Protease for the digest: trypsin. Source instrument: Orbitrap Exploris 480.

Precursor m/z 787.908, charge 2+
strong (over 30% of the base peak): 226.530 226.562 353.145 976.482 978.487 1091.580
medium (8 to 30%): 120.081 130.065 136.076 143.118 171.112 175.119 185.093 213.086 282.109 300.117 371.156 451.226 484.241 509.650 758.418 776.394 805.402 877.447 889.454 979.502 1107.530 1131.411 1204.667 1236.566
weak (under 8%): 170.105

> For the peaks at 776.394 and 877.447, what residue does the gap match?
They sit 101.053 apart, and that matches threonine (T) (residue mass 101.048).

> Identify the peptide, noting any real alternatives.
DPSAIITTPIDFER
Confidence: near certain, 99%
Other candidates: nothing close

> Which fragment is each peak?
120.081 immonium F; 175.119 y1; 185.093 a2; 213.086 b2; 282.109 b3-H2O; 300.117 b3; 353.145 b4-H2O; 371.156 b4; 451.226 y3; 484.241 b5; 776.394 y6; 877.447 y7; 978.487 y8; 1091.580 y9; 1204.667 y10